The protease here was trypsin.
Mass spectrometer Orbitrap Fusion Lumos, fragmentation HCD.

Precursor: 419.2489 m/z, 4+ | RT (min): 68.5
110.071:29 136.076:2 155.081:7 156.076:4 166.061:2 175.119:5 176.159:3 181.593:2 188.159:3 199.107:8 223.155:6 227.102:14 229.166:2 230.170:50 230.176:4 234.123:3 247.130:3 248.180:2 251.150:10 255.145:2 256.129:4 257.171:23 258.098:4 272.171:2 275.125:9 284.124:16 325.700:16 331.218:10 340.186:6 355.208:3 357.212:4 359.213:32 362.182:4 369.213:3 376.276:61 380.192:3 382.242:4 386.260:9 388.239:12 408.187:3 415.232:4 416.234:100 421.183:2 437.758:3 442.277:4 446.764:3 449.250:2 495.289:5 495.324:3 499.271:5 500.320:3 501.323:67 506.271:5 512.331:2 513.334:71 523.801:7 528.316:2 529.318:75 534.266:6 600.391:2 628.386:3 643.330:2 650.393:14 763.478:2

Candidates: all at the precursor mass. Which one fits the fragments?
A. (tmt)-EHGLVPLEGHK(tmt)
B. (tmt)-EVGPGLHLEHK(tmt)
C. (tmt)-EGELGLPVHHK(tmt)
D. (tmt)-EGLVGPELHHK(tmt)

(tmt)-EGLVGPELHHK(tmt), listed as D. The counts of b and y ions that match are 4 for A, 5 for B, 7 for C and 14 for D.

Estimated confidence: 99%
Assignments: 376.276 y1 | 513.334 y2 | 257.171 y2++ | 650.393 y3 | 325.700 y3++ | 763.478 y4 | 382.242 y4++ | 446.764 y5++ | 495.289 y6++ | 523.801 y7++ | 359.213 b1 | 416.234 b2 | 529.318 b3 | 628.386 b4 | 495.324 y2-H2O | 437.758 y5-H2O++ | 331.218 a1 | 388.239 a2 | 501.323 a3 | 600.391 a4 | 155.081 GP internal | 199.107 PE-CO internal | 223.155 LH-CO internal | 227.102 PE internal | 247.130 HH-CO internal | 251.150 LH internal | 275.125 HH internal | 284.124 GPE internal | 340.186 PEL internal | 362.182 ELH-H2O internal | 380.192 ELH internal | 110.071 H immonium | 230.170 cleaved tag